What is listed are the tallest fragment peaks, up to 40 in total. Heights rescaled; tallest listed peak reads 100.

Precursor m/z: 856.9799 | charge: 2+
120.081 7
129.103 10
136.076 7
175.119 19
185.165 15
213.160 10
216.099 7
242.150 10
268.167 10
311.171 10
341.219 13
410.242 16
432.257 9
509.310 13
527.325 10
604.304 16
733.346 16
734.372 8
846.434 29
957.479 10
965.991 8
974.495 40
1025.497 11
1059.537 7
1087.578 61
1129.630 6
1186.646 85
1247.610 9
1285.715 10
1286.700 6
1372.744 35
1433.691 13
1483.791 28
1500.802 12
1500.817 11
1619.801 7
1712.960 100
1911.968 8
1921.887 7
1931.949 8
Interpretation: VLQSVVIQIEGDEKR (99%)
Molecular formula: C74H129N21O25
Precursor mass error: -0.9 ppm
Intensity explained: 77%
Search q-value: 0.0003
Organism: Enterobacter cloacae
Order not fixed by the main ion series: V1-L2, G11-D12, E13-K14
Fragment annotation: 175.119 (y1), 432.257 (y3), 604.304 (y5), 733.346 (y6), 846.434 (y7), 974.495 (y8), 1087.578 (y9), 1186.646 (y10), 1285.715 (y11), 1372.744 (y12), 1500.802 (y13), 213.160 (b2), 341.219 (b3), 527.325 (b5), 1483.791 (y13-NH3), 410.242 (b4-H2O), 509.310 (b5-H2O), 185.165 (a2), 1712.960 (precursor), 216.099 (int QS), 242.150 (int LQ)

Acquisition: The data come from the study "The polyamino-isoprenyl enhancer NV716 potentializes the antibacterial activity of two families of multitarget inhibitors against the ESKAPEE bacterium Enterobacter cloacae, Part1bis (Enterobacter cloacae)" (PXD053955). The biological material was derived from Enterobacter cloacae. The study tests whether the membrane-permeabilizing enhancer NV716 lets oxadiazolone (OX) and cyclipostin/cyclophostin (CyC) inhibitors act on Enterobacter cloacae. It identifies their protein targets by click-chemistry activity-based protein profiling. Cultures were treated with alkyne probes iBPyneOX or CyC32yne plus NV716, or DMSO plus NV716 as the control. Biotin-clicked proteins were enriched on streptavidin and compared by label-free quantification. Experimental condition: strain: ATCC 23355; material: cell lysate; extract: streptavidin enrichment of click-labelled proteins. The digest was prepared with trypsin. Recorded on Q Exactive Plus. Multiply charged fragments may be listed at their singly charged m/z, since the data were charge-deconvoluted.